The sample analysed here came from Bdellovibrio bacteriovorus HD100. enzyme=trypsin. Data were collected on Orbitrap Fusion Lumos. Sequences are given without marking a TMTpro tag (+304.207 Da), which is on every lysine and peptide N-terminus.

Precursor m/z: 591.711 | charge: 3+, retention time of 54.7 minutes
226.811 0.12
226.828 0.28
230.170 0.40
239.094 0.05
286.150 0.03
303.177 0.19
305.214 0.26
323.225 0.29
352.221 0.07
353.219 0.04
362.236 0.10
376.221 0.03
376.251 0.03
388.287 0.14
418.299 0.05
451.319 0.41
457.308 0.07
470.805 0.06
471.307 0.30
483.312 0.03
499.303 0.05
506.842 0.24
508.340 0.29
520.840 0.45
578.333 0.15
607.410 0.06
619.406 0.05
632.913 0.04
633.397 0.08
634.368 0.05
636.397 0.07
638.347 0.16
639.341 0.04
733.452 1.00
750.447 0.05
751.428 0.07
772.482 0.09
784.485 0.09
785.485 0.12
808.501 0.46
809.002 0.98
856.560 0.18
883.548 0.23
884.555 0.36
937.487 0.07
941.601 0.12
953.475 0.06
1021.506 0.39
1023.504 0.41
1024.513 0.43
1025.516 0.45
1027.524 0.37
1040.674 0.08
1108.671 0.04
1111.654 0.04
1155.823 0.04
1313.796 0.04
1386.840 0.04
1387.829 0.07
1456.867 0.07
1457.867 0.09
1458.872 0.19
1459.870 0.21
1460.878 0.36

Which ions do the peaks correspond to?
  451.319 y1
  508.340 y2
  636.397 y3
  733.452 y4
  632.913 y6(2+)
  362.236 b1
  941.601 b3
  471.307 b3(2+)
  1040.674 b4
  520.840 b4(2+)
  633.397 b6(2+)
  305.214 intact tag

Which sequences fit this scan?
{"GFKVPQGK": "secure, 99%"}

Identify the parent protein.
Subtilisin-like serine protease (Bd2321, Q6MKR4), residues 691 to 698.

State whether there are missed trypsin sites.
Yes, 1: after K3.

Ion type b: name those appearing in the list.
b1, b3, b4 and b6.

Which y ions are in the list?
y1, y2, y3, y4 and y6.